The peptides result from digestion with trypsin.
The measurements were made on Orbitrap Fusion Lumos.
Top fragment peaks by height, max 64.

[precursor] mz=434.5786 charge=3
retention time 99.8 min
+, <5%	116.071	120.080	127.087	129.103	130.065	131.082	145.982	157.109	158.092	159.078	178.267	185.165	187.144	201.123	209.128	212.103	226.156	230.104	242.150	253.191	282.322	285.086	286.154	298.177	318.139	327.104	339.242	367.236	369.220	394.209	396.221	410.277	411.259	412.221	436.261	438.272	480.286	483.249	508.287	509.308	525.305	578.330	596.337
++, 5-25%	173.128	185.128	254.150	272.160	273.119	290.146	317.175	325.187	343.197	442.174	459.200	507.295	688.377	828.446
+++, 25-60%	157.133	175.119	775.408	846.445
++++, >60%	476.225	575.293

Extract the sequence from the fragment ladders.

With m/z 434.5786 and charge 3+, the precursor has a neutral mass of 1300.714 Da.

With water plus a proton (19.018) as the starting point, the y ladder from the C-terminus reads:
y1 175.119: +156.101 = R
y2 290.146: +115.027 = D
y3 476.225: +186.079 = W
y4 575.293: +99.068 = V
y5 688.377: +113.084 = L/I
y6 775.408: +87.031 = S
y7 846.445: +71.037 = A
Delta mass, final y ion to intact peptide (MH+): 455.28 = an unread stretch

From a start of one proton (1.007), the b ions read from the N-terminal end:
b2 185.128: +184.121 = perhaps A + L/I (order unknown)
b3 242.150: +57.022 = G
b4 343.197: +101.047 = T

From b 343.197, y 846.445 and the neutral mass: 113.09 = L/I

From these steps alone: [184.121 Da]GTLASLVWDR. L is written for L/I.

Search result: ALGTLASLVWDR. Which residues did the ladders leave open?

AL weighs 184.121, for the gap of 184.121.
The whole peptide comes to 1300.714 Da, against 1300.714 measured.

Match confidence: near certain, 99%
Matched peaks: 131.082 [GT-CO internal]; 157.109 [y1-H2O]; 157.133 [a2]; 158.092 [y1-NH3]; 159.078 [GT internal]; 173.128 [SL-CO internal]; 175.119 [y1]; 185.128 [b2]; 201.123 [SL internal]; 230.104 [y3-NH3 2+]; 242.150 [b3]; 254.150 [LGT-H2O internal]; 272.160 [LGT internal]; 273.119 [y2-NH3]; 286.154 [VW internal]; 290.146 [y2]; 325.187 [b4-H2O]; 343.197 [b4]; 438.272 [b5-H2O]; 459.200 [y3-NH3]; 476.225 [y3]; 509.308 [b6-H2O]; 575.293 [y4]; 596.337 [b7-H2O]; 688.377 [y5]; 775.408 [y6]; 846.445 [y7]